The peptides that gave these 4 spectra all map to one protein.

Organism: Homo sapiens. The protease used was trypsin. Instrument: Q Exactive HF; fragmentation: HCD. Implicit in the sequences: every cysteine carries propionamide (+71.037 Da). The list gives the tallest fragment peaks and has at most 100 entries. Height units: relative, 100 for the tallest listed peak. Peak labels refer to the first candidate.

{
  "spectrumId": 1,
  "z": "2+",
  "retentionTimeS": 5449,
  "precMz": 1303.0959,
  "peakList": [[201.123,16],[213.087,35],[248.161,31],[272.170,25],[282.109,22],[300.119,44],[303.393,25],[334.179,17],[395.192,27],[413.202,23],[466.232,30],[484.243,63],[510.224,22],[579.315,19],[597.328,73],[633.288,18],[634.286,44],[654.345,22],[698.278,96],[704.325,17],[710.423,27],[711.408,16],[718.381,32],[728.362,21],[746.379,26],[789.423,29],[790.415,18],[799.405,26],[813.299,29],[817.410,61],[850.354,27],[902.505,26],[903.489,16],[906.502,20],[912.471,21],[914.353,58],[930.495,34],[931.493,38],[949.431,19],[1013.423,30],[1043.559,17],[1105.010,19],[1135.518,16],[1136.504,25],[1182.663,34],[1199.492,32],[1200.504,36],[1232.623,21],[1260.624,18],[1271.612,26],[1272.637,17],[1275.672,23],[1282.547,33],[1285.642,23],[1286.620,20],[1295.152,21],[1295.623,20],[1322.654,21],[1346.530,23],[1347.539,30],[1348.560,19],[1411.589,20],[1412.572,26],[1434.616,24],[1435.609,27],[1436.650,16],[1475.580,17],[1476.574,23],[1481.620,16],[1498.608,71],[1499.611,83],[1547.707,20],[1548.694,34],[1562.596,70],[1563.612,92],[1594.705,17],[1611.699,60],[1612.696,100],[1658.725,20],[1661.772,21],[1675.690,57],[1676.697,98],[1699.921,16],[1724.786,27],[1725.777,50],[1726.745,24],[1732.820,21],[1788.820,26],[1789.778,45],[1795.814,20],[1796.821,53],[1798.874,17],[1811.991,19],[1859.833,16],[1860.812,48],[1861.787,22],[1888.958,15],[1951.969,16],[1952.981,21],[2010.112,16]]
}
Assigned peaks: 248.161: y2 +TK | 510.224: y4 +M[Oxidation]D | 698.278: y6 +GM | 813.299: y7 +D | 914.353: y8 +T | 1013.423: y9 +V | 1199.492: y11 +GE | 1346.530: y12 +M[Oxidation] | 1475.580: y13 +E | 1562.596: y14 +S | 1675.690: y15 +L | 1859.833: y17 +AI | 1136.504: y21(2+) | 334.179: b3 +YGL | 633.288: b6 +PDS | 746.379: b7 +L | 817.410: b8 +A | 930.495: b9 +I | 1043.559: b10 +L | 634.286: y6-64 | 949.431: y9-64 | 1498.608: y14-64 | 1611.699: y15-64 | 1795.814: y17-64 | 728.362: b7-18 | 799.405: b8-18 | 912.471: b9-18 | 718.381: a7 | 902.505: a9 | 282.109: int. PDS-18 | 300.119: int. PDS | 413.202: int. LPDS | 484.243: int. PDSLA | 597.328: int. PDSLAI | 931.493: b9 isotope | 1200.504: y11 isotope | 1347.539: y12 isotope | 1476.574: y13 isotope | 1499.611: y14-64 isotope | 1563.612: y14 isotope | 1612.696: y15-64 isotope | 1676.697: y15 isotope
Putative peptide: YGLPDSLAILSEM[Oxidation]GEVTDGMM[Oxidation]DTK (high, 95%)

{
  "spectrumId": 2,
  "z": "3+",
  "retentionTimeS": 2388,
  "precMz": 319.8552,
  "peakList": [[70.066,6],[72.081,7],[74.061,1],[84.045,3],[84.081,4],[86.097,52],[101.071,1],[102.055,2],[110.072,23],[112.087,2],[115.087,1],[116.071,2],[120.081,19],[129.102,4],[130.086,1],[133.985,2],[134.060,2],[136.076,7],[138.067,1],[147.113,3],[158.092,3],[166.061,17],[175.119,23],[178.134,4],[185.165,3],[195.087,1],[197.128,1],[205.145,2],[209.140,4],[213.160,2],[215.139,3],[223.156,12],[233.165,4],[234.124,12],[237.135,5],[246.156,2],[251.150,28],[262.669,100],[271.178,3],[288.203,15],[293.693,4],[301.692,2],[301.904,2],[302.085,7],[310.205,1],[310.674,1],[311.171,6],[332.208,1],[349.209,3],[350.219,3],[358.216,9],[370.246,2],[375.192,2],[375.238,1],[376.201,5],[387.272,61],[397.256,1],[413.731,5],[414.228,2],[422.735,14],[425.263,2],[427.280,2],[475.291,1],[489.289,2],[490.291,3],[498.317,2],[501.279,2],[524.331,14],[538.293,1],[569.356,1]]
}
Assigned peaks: 175.119: y1 +R | 293.693: y5(2+) | 358.216: y6(2+) +E | 422.735: y7(2+) +E | 158.092: y1-17 | 427.280: y3-17 | 498.317: y4-17 | 569.356: y5-17 | 349.209: y6-18(2+) | 413.731: y7-18(2+) | 414.228: y7-17(2+) | 215.139: a2 | 84.045: E-18 immonium | 86.097: L/I immonium | 102.055: E immonium | 112.087: R-17 immonium
Putative peptide: LEEAALRR (very high, 98%)

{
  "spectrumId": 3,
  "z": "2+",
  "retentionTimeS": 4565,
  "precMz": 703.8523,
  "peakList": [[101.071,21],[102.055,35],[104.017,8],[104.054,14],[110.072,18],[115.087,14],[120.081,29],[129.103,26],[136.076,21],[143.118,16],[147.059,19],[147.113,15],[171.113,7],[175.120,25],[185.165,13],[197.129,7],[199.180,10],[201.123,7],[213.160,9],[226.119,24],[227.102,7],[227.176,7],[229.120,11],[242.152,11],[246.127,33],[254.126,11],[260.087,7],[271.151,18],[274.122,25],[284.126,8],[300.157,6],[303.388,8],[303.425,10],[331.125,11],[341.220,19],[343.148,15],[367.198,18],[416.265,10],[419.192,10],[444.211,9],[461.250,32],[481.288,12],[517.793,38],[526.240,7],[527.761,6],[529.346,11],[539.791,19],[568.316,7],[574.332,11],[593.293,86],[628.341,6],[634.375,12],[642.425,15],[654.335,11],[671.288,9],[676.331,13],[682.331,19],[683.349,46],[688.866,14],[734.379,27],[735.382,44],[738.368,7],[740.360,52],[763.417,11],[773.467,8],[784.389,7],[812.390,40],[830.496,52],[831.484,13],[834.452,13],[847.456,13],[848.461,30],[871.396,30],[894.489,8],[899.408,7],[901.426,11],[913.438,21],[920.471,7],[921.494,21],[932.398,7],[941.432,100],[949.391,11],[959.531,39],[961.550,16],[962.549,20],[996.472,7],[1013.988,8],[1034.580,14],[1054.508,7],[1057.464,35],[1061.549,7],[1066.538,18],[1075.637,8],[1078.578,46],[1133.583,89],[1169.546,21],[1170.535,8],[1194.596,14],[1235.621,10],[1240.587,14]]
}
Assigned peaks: 175.120: y1 +R | 416.265: y3 +QL | 529.346: y4 +I | 642.425: y5 +L | 773.467: y6 +M | 830.496: y7 +G | 959.531: y8 +E | 1133.583: y9 +C | 274.122: b2 +VC | 246.127: a2 | 101.071: Q immonium | 102.055: E immonium | 104.054: M immonium
Putative peptide: VCCEGMLIQLR (very high, 99%)

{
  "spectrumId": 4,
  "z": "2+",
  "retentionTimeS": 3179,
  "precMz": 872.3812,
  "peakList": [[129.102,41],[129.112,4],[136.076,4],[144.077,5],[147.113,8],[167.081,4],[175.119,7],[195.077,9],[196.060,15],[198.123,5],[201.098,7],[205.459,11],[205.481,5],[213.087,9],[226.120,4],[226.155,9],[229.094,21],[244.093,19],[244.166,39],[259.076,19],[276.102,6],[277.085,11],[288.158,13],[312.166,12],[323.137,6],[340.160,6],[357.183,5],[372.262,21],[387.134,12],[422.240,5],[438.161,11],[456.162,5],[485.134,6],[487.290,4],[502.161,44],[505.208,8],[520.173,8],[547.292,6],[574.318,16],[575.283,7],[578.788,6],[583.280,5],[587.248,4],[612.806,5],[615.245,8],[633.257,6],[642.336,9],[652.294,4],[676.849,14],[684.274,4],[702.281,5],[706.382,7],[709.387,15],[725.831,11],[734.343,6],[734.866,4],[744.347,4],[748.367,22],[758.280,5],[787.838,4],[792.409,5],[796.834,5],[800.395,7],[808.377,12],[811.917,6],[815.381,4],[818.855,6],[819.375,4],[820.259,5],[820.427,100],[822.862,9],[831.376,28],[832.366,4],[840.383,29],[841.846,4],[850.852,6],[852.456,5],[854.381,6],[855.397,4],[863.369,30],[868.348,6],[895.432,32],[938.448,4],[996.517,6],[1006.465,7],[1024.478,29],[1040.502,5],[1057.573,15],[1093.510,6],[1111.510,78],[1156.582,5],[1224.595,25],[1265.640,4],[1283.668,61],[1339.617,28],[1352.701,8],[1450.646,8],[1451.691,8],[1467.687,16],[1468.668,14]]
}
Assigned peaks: 147.113: y1 +K | 244.166: y2 +P | 372.262: y3 +K | 487.290: y4 +D | 574.318: y5 +S | 748.367: y6 +C | 895.432: y7 +F | 1024.478: y8 +E | 1111.510: y9 +S | 1224.595: y10 +L | 612.806: y10(2+) | 1339.617: y11 +D | 1467.687: y12 +Q | 734.343: y12(2+) | 277.085: b2 +EM[Oxidation] | 520.173: b4 +QD | 633.257: b5 +L | 129.102: y1-18 | 226.155: y2-18 | 1006.465: y8-18 | 1093.510: y9-18 | 1450.646: y12-17 | 725.831: y12-17(2+) | 213.087: b2-64 | 259.076: b2-18 | 387.134: b3-18 | 502.161: b4-18 | 615.245: b5-18 | 702.281: b6-18 | 840.383: p-64(2+) | 863.369: p-18(2+) | 244.093: int. QD | 276.102: int. M[Oxidation]Q | 505.208: int. CSDK
Putative peptide: EM[Oxidation]QDLSEFCSDKPK (very high, 99%)

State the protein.
PAT complex subunit CCDC47 (CCDC47, Q96A33).

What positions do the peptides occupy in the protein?
VCCEGMLIQLR (213-223), EMQDLSEFCSDKPK (275-288), YGLPDSLAILSEMGEVTDGMMDTK (293-316), LEEAALRR (456-463).

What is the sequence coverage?
They cover 12% of the protein, 57 of its 483 residues.